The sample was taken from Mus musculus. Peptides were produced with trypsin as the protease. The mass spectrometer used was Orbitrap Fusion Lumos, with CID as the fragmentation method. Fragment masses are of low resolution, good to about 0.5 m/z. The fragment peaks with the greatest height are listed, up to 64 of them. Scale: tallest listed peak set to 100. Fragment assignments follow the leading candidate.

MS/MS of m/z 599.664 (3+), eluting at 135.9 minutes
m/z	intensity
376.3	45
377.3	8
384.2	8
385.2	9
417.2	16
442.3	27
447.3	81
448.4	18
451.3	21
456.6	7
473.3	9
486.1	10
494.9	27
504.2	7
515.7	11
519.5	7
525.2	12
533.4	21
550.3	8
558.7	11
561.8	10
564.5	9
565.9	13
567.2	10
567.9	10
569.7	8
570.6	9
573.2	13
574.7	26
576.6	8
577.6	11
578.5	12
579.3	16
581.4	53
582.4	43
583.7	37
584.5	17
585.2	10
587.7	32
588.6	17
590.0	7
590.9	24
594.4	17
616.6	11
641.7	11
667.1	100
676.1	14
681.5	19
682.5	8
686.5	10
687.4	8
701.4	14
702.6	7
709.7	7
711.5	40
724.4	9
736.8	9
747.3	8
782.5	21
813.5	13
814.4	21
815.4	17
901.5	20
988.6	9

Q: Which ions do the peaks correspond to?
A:
y1 376.3
y1 M+1 377.3
y2 447.3
y2 M+1 448.4
b6^2+ 451.3
b7^2+ 494.9
b8^2+ 558.7
y3 594.4
b10-H2O^2+ 667.1
b10^2+ 676.1
y4 681.5
y4 M+1 682.5
b4 701.4
b4 M+1 702.6
b11^2+ 711.5
b6 901.5
b7 988.6

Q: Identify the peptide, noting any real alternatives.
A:
1. (tmt)-EDVQSLSQSFAK(tmt) [high]

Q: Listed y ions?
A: y1, y2, y3 and y4.